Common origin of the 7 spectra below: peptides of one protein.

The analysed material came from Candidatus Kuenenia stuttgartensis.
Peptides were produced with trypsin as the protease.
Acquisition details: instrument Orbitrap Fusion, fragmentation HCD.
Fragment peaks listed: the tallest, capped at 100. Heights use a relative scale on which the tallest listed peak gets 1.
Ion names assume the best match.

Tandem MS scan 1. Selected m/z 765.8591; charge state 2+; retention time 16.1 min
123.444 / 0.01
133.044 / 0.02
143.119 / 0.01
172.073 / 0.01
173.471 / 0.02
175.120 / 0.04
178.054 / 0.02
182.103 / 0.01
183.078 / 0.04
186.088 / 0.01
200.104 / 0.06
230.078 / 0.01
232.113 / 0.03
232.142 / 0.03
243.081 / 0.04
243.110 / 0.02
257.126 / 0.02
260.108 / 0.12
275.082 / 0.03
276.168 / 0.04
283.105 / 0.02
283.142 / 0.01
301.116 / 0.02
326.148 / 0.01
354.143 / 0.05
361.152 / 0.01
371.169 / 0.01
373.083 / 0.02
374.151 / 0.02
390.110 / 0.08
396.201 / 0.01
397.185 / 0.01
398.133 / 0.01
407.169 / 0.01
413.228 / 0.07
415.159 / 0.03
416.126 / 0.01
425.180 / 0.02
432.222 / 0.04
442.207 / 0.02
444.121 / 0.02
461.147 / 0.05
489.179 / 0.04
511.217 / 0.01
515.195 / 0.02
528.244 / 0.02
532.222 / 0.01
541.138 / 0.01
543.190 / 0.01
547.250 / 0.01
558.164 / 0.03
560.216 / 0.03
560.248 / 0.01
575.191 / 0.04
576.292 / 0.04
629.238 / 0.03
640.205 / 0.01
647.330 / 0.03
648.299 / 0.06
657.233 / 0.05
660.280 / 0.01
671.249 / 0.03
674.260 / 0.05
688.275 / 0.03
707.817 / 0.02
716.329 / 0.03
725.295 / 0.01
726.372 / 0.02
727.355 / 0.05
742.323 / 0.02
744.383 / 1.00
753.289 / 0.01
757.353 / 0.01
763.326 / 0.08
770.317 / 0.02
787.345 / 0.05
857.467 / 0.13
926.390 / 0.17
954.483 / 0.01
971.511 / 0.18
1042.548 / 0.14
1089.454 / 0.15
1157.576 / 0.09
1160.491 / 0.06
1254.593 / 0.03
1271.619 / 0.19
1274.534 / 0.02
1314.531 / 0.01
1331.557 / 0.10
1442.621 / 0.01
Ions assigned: 175.120 y1 +R, 276.168 y2 +T, 413.228 y3 +H, 576.292 y4 +Y, 647.330 y5 +A, 744.383 y6 +P, 857.467 y7 +I, 971.511 y8 +N, 1042.548 y9 +A, 1157.576 y10 +D, 1271.619 y11 +N, 716.329 y12++ +C[+57.0215], 260.108 b2 +VC[+57.0215], 374.151 b3 +N, 489.179 b4 +D, 560.216 b5 +A, 674.260 b6 +N, 787.345 b7 +I, 396.201 y3-NH3, 726.372 y6-H2O, 727.355 y6-NH3, 954.483 y8-NH3, 1254.593 y11-NH3, 707.817 y12-NH3++, 543.190 b5-NH3, 657.233 b6-NH3, 770.317 b7-NH3, 232.113 a2, 532.222 a5, 757.353 precursor-NH3++, 186.088 int(AN), 230.078 int(ND), 275.082 int(C[+57.0215]N), 301.116 int(NDA), 390.110 int(C[+57.0215]ND), 415.159 int(NDAN), 461.147 int(C[+57.0215]NDA), 133.044 C(cam) immonium
Peptide call: VC[+57.0215]NDANIPAYHTR (confidence 0.99)

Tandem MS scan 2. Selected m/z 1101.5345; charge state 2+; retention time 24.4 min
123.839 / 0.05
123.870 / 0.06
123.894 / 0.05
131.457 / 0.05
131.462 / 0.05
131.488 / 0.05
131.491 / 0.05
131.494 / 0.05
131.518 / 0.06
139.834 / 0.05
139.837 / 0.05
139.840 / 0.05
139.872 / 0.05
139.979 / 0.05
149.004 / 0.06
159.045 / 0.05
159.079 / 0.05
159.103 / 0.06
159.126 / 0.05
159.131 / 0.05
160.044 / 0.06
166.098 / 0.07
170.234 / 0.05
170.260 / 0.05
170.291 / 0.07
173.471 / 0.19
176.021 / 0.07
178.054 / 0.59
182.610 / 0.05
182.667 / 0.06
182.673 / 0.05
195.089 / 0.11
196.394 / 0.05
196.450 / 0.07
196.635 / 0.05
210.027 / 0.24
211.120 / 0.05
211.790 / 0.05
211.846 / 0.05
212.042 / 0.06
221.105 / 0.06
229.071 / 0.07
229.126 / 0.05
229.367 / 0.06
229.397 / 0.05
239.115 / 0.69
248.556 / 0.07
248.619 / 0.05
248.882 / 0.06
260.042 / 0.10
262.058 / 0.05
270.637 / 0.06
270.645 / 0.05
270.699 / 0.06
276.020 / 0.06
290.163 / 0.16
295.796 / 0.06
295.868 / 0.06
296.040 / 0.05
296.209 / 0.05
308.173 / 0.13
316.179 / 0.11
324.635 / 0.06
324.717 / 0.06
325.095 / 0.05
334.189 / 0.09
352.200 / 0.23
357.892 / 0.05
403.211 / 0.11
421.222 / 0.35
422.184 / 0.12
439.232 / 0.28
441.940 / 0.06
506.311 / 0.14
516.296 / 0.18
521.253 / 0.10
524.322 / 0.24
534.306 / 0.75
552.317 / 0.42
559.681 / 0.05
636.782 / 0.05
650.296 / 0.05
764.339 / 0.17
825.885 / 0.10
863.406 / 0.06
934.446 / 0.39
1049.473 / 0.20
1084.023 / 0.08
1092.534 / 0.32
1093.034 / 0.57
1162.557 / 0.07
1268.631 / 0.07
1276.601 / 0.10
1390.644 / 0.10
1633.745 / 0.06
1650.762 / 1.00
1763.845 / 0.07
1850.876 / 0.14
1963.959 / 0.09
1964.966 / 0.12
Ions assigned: 422.184 y3 +C[+57.0215]SR, 521.253 y4 +V, 650.296 y5 +E, 764.339 y6 +N, 863.406 y7 +V, 934.446 y8 +A, 1049.473 y9 +D, 1162.557 y10 +I, 1276.601 y11 +N, 1390.644 y12 +N, 1650.762 y14 +PY, 825.885 y14++, 1763.845 y15 +L, 1850.876 y16 +S, 1963.959 y17 +I, 239.115 b2 +HT, 352.200 b3 +I, 439.232 b4 +S, 552.317 b5 +L, 1268.631 b11, 1633.745 y14-NH3, 221.105 b2-H2O, 334.189 b3-H2O, 421.222 b4-H2O, 534.306 b5-H2O, 211.120 a2, 524.322 a5, 1092.534 precursor-H2O++, 1093.034 precursor-NH3++, 1964.966 y17 iso1
Peptide call: HTISLPYNNIDAVNEVC[+57.0215]SR (confidence 0.99)

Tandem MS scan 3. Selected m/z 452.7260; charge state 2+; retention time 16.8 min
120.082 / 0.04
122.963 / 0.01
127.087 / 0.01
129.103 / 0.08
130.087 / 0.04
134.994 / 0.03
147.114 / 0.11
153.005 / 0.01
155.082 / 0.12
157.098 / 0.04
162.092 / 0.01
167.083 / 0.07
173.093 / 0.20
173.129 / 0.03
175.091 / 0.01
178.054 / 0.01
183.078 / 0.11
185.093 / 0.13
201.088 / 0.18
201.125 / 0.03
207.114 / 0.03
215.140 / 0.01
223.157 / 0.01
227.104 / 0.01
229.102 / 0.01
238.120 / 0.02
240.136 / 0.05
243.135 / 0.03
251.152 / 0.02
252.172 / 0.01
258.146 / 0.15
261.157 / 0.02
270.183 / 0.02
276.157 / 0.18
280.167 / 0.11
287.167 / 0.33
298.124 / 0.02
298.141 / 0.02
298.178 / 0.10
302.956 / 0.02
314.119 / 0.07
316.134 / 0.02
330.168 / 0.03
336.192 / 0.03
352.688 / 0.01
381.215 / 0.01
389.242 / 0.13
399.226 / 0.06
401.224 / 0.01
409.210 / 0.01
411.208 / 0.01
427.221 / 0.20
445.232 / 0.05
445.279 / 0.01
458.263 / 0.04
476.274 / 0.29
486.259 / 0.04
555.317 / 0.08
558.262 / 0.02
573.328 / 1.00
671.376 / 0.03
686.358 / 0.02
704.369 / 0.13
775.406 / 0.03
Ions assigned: 147.114 y1 +K, 276.157 y2 +E, 389.242 y3 +I, 476.274 y4 +S, 573.328 y5 +P, 287.167 y5++, 704.369 y6 +M, 352.688 y6++, 775.406 y7 +A, 201.088 b2 +EA, 129.103 y1-H2O, 130.087 y1-NH3, 258.146 y2-H2O, 458.263 y4-H2O, 555.317 y5-H2O, 686.358 y6-H2O, 183.078 b2-H2O, 314.119 b3-H2O, 173.093 a2, 157.098 int(PS-CO), 167.083 int(PS-H2O), 173.129 int(SI-CO), 185.093 int(PS), 201.125 int(SI), 215.140 int(IE-CO), 229.102 int(MP), 243.135 int(IE), 280.167 int(PSI-H2O), 298.124 int(MPS-H2O), 298.178 int(PSI), 316.134 int(MPS), 330.168 int(SIE), 427.221 int(PSIE)
Peptide call: EAMPSIEK (confidence 0.99)

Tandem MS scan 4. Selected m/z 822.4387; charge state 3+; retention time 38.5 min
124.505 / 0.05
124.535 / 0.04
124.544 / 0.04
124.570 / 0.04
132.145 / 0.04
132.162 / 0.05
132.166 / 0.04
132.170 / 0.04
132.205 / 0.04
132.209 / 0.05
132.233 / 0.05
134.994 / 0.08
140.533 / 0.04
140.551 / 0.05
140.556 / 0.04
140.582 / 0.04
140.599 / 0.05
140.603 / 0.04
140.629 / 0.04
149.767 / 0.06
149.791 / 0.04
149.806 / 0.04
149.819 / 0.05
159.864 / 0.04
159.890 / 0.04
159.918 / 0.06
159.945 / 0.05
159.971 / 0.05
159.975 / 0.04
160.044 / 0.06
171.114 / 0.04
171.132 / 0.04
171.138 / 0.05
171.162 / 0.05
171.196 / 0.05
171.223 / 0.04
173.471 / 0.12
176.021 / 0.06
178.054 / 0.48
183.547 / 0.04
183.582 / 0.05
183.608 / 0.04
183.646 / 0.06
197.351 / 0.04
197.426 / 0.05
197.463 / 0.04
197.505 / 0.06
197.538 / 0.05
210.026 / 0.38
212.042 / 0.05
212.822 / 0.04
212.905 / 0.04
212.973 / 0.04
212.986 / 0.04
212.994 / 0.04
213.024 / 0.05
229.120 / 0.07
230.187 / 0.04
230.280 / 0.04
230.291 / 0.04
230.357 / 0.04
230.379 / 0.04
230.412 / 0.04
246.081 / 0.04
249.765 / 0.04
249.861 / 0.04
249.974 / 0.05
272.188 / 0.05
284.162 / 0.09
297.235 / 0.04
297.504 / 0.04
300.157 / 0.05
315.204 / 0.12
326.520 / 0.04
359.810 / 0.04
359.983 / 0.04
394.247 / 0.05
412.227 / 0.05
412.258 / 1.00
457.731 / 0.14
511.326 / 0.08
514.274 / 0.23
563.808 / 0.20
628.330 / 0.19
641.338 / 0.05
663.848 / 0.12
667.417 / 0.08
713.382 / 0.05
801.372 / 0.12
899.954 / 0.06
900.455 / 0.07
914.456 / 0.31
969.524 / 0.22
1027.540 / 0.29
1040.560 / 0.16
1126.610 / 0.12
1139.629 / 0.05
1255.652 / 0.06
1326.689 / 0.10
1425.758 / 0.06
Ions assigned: 315.204 y3 +PAK, 412.258 y4 +P, 511.326 y5 +V, 667.417 y7 +GV, 969.524 y10 +GNM, 1040.560 y11 +A, 1139.629 y12 +V, 641.338 b6, 801.372 b7 +C[+57.0215], 914.456 b8 +I, 457.731 b8++, 1027.540 b9 +I, 514.274 b9++, 1126.610 b10 +V, 563.808 b10++, 1255.652 b11 +E, 628.330 b11++, 1326.689 b12 +A, 663.848 b12++, 1425.758 b13 +V, 713.382 b13++, 899.954 b17++, 394.247 y4-H2O, 171.114 int(AV), 229.120 int(VE), 300.157 int(VEA), 900.455 b17++ iso1
Peptide call: RGNEIAC[+57.0215]IIVEAVAGNMGVVPPAK (confidence 0.99)

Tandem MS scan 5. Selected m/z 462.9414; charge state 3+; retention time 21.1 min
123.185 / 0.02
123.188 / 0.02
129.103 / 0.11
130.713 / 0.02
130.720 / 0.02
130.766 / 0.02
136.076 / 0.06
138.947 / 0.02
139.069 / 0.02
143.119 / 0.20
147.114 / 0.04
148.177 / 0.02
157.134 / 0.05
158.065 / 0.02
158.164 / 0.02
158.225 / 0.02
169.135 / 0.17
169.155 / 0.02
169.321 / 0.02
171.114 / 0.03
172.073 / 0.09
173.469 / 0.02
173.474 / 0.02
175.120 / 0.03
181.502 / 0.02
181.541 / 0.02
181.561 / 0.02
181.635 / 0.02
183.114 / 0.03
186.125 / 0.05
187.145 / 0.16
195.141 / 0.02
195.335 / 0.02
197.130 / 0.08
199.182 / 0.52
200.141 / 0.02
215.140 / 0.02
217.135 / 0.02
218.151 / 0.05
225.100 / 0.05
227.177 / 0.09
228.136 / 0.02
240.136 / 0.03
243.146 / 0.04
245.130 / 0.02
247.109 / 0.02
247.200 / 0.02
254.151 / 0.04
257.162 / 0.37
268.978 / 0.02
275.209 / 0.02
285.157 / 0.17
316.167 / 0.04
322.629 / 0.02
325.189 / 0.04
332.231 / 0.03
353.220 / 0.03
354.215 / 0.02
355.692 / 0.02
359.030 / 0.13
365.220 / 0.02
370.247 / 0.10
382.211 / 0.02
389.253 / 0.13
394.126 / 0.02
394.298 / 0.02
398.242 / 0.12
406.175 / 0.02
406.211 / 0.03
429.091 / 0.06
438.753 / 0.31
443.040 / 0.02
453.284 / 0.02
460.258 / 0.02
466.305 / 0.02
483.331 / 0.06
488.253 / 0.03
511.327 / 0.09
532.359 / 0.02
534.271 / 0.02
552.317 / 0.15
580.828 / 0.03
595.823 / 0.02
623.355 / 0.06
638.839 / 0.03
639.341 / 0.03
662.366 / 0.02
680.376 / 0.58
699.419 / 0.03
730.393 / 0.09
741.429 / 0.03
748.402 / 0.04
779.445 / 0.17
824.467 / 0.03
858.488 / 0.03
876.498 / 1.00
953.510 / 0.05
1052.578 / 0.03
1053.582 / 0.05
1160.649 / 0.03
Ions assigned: 147.114 y1 +K, 275.209 y2 +K, 332.231 y3 +G, 389.253 y4 +G, 552.317 y5 +Y, 623.355 y6 +A, 680.376 y7 +G, 779.445 y8 +V, 876.498 y9 +P, 438.753 y9++, 1160.649 y13, 580.828 y13++, 227.177 b2 +II, 398.242 b5 +GGG, 511.327 b6 +L, 129.103 y1-H2O, 199.182 a2, 370.247 a5, 483.331 a6, 169.135 int(PV-CO), 172.073 int(GGG), 186.125 int(GK), 197.130 int(PV), 228.136 int(IGG), 243.146 int(GGK), 254.151 int(PVG), 285.157 int(IGGG), 325.189 int(GGLP), 406.211 int(YGGK), 488.253 int(PVGAY), 136.076 Y immonium
Peptide call: IIGGGLPVGAYGGKK (confidence 0.99)
Likely interfering peptide: GITIAISHVEYETKKR, 4+, precursor 462.01. Ions: 171.114 b2, 175.120 y1, 532.359 y4, 824.467 y6, 953.510 y7, 1052.578 y8

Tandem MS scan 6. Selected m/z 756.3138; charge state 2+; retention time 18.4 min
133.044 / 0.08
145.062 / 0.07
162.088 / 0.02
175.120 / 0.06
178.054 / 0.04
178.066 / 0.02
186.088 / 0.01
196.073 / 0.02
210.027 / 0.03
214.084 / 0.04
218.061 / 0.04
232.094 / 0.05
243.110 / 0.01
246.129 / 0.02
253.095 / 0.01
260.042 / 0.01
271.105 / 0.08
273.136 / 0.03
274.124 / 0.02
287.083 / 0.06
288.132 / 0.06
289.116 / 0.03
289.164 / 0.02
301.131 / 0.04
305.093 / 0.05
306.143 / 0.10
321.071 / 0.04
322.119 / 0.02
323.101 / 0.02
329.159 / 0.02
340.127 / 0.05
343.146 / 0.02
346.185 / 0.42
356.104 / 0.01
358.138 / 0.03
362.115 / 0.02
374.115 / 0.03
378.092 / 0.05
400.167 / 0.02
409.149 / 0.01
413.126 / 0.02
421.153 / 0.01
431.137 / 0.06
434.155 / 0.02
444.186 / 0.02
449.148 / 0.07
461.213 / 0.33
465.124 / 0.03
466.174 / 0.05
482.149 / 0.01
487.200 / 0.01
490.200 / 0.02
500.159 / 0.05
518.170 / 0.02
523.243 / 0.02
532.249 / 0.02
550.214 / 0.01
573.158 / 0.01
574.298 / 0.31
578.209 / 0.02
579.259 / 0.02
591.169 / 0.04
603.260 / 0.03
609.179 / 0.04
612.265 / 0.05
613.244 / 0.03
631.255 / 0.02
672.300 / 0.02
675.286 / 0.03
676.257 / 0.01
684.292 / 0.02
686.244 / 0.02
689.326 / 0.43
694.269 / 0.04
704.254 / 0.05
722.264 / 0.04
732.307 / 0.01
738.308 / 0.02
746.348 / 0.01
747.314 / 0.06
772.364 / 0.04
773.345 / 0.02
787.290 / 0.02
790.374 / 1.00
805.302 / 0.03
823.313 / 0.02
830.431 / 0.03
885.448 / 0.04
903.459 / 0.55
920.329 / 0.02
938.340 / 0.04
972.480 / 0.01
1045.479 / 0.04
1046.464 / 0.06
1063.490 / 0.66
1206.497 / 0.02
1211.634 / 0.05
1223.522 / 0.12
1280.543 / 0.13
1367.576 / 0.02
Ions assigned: 175.120 y1 +R, 289.164 y2 +N, 346.185 y3 +G, 461.213 y4 +D, 574.298 y5 +I, 689.326 y6 +D, 790.374 y7 +T, 903.459 y8 +L, 1063.490 y9 +C[+57.0215], 532.249 y9++, 1223.522 y10 +C[+57.0215], 612.265 y10++, 1280.543 y11 +G, 1367.576 y12 +S, 684.292 y12++, 145.062 b2 +SG, 232.094 b3 +S, 289.116 b4 +G, 449.148 b5 +C[+57.0215], 609.179 b6 +C[+57.0215], 722.264 b7 +L, 823.313 b8 +T, 938.340 b9 +D, 329.159 y3-NH3, 444.186 y4-NH3, 672.300 y6-NH3, 772.364 y7-H2O, 773.345 y7-NH3, 885.448 y8-H2O, 1045.479 y9-H2O, 1046.464 y9-NH3, 523.243 y9-H2O++, 1206.497 y10-NH3, 603.260 y10-H2O++, 675.286 y12-H2O++, 214.084 b3-H2O, 271.105 b4-H2O, 431.137 b5-H2O, 591.169 b6-H2O, 704.254 b7-H2O, 805.302 b8-H2O, 920.329 b9-H2O, 421.153 a5, 694.269 a7, 747.314 precursor-H2O++, 218.061 int(GC[+57.0215]), 246.129 int(C[+57.0215]L-CO), 274.124 int(C[+57.0215]L), 287.083 int(SGC[+57.0215]-H2O), 305.093 int(SGC[+57.0215]), 321.071 int(C[+57.0215]C[+57.0215]), 362.115 int(GSGC[+57.0215]), 378.092 int(GC[+57.0215]C[+57.0215]), 434.155 int(C[+57.0215]C[+57.0215]L), 465.124 int(SGC[+57.0215]C[+57.0215]), 490.200 int(C[+57.0215]LTD), 133.044 C(cam) immonium
Peptide call: SGSGC[+57.0215]C[+57.0215]LTDIDGNR (confidence 0.99)

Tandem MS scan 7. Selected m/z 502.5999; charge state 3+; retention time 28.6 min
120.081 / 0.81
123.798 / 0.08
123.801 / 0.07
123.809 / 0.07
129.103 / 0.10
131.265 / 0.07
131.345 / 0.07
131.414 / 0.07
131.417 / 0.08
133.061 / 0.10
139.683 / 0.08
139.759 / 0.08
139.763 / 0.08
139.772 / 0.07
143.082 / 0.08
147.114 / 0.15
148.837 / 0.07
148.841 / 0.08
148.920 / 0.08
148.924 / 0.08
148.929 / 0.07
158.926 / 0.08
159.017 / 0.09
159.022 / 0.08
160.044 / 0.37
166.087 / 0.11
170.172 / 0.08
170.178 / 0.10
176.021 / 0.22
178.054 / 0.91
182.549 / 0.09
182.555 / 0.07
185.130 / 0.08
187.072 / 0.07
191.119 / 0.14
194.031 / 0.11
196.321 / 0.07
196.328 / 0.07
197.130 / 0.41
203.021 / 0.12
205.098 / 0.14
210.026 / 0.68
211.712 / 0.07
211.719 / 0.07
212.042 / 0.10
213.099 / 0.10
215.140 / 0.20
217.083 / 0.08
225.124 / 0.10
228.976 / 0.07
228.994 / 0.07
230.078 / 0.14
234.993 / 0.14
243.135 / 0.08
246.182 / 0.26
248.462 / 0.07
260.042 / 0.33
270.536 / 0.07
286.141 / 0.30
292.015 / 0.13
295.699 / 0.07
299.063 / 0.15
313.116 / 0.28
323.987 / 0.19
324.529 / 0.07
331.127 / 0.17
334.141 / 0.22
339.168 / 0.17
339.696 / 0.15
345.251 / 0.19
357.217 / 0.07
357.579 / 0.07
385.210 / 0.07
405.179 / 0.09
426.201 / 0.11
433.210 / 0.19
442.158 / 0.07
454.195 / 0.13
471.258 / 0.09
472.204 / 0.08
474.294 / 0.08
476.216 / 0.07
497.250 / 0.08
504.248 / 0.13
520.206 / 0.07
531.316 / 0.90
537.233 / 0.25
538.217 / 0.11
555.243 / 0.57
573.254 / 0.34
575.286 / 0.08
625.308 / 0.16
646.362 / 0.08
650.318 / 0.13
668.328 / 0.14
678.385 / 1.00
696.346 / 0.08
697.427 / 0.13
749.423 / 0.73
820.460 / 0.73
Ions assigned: 147.114 y1 +K, 246.182 y2 +V, 345.251 y3 +V, 474.294 y4 +E, 531.316 y5 +G, 678.385 y6 +F, 339.696 y6++, 749.423 y7 +A, 820.460 y8 +A, 243.135 b2 +EI, 472.204 b4 +ND, 573.254 b5 +T, 129.103 y1-H2O, 225.124 b2-H2O, 339.168 b3-H2O, 454.195 b4-H2O, 555.243 b5-H2O, 668.328 b6-H2O, 215.140 a2, 286.141 int(GEV), 313.116 int(NDT-H2O), 331.127 int(NDT), 334.141 int(FGE), 357.217 int(TIAA), 385.210 int(GEVV), 405.179 int(AFGE), 433.210 int(FGEV), 120.081 F immonium
Peptide call: EINDTIAAFGEVVK (confidence 0.99)

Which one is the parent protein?
Glutamate-1-semialdehyde 2,1-aminomutase (hemL, Q1Q3G1, Kuenenia stuttgartiensis).

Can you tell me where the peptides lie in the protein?
SGSGCCLTDIDGNR (67-80), EAMPSIEK (130-137), HTISLPYNNIDAVNEVCSR (204-222), RGNEIACIIVEAVAGNMGVVPPAK (223-246), IIGGGLPVGAYGGKK (295-309), VCNDANIPAYHTR (367-379), EINDTIAAFGEVVK (439-452).

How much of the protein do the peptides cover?
Coverage 24% (107/454 residues).